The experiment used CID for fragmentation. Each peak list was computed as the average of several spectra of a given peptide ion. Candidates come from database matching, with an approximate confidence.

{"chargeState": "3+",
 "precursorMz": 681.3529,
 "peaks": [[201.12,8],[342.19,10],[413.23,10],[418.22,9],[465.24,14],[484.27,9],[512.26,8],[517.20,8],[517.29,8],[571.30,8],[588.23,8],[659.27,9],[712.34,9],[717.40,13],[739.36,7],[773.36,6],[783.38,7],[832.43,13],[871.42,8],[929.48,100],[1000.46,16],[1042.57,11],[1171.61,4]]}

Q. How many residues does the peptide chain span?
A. The peptide has 19 residues.

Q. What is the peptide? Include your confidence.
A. DLLAASWNELPDSLVAEAK
Match probability: 99%

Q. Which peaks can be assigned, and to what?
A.
m/z 201.12: a2
m/z 342.19: b3
m/z 413.23: b4
m/z 418.22: y4
m/z 465.24: y9^2
m/z 484.27: b5
m/z 512.26: int(PDSLV)
m/z 517.20: int(SWNE)
m/z 517.29: y5
m/z 571.30: b6
m/z 717.40: y7
m/z 739.36: b7-18
m/z 832.43: y8
m/z 871.42: b8
m/z 929.48: y9
m/z 1000.46: b9
m/z 1042.57: y10
m/z 1171.61: y11

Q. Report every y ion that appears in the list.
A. y4, y5, y7, y8, y9, y10 and y11.

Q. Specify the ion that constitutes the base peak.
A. m/z 929.48 is identified as y9, representing the last 9 residues (PDSLVAEAK), charge 1+.